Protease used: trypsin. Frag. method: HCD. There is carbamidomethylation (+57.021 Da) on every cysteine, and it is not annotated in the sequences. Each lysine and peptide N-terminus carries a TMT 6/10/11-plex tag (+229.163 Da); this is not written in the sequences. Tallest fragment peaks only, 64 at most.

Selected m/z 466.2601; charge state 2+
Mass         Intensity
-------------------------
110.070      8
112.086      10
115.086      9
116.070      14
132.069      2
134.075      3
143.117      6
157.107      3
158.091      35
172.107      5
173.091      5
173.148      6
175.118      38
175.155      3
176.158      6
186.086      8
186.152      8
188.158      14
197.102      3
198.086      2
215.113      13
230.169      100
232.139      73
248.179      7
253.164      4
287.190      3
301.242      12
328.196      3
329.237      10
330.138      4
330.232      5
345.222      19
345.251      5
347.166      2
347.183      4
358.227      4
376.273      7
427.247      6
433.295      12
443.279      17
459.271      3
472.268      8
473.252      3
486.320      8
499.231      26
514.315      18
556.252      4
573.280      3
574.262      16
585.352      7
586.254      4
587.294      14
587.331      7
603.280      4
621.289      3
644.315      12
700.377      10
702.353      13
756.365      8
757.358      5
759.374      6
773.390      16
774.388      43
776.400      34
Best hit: VNAADGR
Assignment confidence: near certain
Not ruled out: nothing close
Modified residues: only the fixed ones
Chemical formula: C35[13C]4H67N12[15N]O13
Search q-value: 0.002
Order taken from the database: none
Peak annotations: 112.086 = imm(R-NH3) | 157.107 = y_1-H2O | 158.091 = y_1-NH3 | 175.118 = y_1 | 215.113 = y_2-NH3 | 230.169 = cleaved tag | 232.139 = y_2 | 301.242 = a_1 | 329.237 = b_1 | 330.138 = y_3-NH3 | 347.166 = y_3 | 443.279 = b_2 | 486.320 = a_3 | 514.315 = b_3 | 585.352 = b_4 | 586.254 = y_6-NH3 | 603.280 = y_6 | 700.377 = b_5